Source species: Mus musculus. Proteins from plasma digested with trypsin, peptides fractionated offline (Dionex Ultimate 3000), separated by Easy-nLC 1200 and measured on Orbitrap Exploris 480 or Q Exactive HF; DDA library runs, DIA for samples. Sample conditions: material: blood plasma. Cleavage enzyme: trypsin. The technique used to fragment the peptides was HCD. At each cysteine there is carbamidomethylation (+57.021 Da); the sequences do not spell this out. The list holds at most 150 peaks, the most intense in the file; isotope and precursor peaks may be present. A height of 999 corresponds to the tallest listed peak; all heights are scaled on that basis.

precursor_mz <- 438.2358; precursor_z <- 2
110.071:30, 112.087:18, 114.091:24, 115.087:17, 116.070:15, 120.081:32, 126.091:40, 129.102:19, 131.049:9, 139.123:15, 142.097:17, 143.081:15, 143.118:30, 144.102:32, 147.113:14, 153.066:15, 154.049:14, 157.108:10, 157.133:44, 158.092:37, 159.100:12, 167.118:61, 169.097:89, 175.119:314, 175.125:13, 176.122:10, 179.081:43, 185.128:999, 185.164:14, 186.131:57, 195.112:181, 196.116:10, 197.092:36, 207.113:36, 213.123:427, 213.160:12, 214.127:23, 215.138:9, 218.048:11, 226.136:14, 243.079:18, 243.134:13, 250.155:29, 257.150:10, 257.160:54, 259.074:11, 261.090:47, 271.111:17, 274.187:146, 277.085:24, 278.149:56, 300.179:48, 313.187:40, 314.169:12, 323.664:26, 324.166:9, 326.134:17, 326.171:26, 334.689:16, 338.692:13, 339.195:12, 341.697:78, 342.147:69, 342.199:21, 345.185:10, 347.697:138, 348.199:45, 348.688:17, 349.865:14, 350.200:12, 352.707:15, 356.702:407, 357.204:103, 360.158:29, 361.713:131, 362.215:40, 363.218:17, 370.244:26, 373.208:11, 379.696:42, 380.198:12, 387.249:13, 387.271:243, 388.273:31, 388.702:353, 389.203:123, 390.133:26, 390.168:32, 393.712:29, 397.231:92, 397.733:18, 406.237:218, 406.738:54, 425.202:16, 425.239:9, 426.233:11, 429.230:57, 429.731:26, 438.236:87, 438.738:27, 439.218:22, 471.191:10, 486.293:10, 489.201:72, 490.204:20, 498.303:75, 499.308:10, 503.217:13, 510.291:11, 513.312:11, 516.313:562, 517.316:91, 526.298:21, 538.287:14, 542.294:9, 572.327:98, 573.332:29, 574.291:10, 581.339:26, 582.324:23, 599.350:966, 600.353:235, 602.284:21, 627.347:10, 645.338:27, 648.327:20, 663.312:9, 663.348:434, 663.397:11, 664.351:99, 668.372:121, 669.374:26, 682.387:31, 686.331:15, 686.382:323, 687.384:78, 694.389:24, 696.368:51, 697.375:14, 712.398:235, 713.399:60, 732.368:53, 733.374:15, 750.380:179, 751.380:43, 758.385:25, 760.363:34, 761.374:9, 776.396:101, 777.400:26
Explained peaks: 175.119: y1 +R; 274.187: y2 +V; 387.271: y3 +L; 516.313: y4 +E; 663.348: y5 +M[Oxidation]; 750.380: y6 +S; 126.091: b1 +[Delta:H(2)C(2)]-V; 213.123: b2 +S; 360.158: b3 +M[Oxidation]; 489.201: b4 +E; 602.284: b5 +L; 157.108: y1-H2O; 158.092: y1-NH3; 257.160: y2-NH3; 370.244: y3-NH3; 498.303: y4-H2O; 599.350: y5-CH4SO; 645.338: y5-H2O; 323.664: y5-NH3 2+; 686.382: y6-CH4SO; 732.368: y6-H2O; 195.112: b2-H2O; 342.147: b3-H2O; 425.202: b4-CH4SO; 471.191: b4-H2O; 538.287: b5-CH4SO; 185.128: a2; 574.291: a5; 406.237: prec-CH4SO 2+; 429.230: prec-H2O 2+; 438.236: prec 2+; 185.164: LV-CO internal; 213.160: LV internal; 215.138: EL-CO internal; 243.134: EL internal; 259.074: M[Oxidation]E-H2O internal; 277.085: M[Oxidation]E internal; 342.199: ELV internal; 390.168: M[Oxidation]EL internal; 112.087: imm R-NH3; 176.122: y1 iso1; 186.131: a2 iso1; 196.116: b2-H2O iso1; 214.127: b2 iso1; 324.166: y5-NH3 2+ iso1; 388.273: y3 iso1; 406.738: prec-CH4SO 2+ iso1; 429.731: prec-H2O 2+ iso1; 438.738: prec 2+ iso1; 490.204: b4 iso1; 499.308: y4-H2O iso1; 517.316: y4 iso1; 600.353: y5-CH4SO iso1; 664.351: y5 iso1; 687.384: y6-CH4SO iso1; 733.374: y6-H2O iso1; 751.380: y6 iso1
Assignment: [Delta:H(2)C(2)]-VSM[Oxidation]ELVR, 0.85; another sequence or form, 0.15
Mods: an acetaldehyde adduct on the N-terminus and oxidation on M3; Precursor error: -1.4 ppm; Matched intensity: 63%; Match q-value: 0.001; Source protein: Alpha-1B-glycoprotein (A1bg, Q19LI2); Position in protein: 448-454; Organism: Mus musculus; Neutral mass: 874.457 Da